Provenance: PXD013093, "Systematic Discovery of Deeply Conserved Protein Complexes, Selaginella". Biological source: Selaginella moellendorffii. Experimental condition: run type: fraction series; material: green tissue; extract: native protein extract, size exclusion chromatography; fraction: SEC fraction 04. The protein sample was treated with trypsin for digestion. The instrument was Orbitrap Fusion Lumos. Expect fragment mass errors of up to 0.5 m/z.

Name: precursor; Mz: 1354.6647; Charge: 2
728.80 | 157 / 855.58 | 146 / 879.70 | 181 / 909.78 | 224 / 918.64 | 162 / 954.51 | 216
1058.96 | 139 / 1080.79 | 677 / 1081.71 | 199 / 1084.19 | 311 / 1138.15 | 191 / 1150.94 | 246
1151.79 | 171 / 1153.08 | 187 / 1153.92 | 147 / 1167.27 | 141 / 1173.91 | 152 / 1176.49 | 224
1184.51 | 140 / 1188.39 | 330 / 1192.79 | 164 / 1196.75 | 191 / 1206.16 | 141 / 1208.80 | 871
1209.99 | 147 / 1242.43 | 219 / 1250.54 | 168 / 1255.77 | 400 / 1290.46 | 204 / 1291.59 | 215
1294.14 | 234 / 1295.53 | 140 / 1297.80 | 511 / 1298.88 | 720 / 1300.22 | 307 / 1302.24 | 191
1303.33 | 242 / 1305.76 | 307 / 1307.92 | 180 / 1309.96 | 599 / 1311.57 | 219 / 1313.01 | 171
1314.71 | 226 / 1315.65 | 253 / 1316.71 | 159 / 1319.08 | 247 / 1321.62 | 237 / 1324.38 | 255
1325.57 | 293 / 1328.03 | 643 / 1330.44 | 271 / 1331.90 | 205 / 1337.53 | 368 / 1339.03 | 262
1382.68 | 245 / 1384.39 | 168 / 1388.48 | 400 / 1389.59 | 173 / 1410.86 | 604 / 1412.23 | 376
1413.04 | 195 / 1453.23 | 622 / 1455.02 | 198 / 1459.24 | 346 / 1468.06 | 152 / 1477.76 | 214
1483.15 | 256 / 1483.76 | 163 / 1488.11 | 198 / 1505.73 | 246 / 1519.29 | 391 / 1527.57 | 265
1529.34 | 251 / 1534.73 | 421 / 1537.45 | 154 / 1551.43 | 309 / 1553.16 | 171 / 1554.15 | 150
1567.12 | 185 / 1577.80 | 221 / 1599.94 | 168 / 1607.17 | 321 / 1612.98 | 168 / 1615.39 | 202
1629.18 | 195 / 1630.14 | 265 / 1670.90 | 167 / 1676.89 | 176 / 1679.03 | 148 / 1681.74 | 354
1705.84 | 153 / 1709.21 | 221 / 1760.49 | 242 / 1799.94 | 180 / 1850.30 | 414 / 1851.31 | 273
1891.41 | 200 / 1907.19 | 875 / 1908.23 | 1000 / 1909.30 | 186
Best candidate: IAEEVIFGPENVTTGASNDFQQVSR
Confidence: 0.90
Other candidates: none close
Monoisotopic mass: 2707.3089 Da | Mass error: +2.2 ppm | Share of listed intensity explained: 27% | Bond coverage: 9 of 24 | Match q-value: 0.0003 | Protein: AAA+ ATPase domain-containing protein (SELMODRAFT_139726, D8QR57) | Location: 499-523 | Observed mass: 2707.315 Da | Stretches of unproven order: I1-V5, I6-F7, P9-V12, S17-N18, D19-R25
Annotation: 879.70: y7, 1080.79: y9, 1151.79: y10, 1208.80: y11, 1309.96: y12, 1410.86: y13, 1850.30: y17, 1907.19: y18, 1084.19: y20++, 1298.88: b12, 1629.18: b16, 1081.71: y9 isotope, 1209.99: y11 isotope, 1851.31: y17 isotope, 1908.23: y18 isotope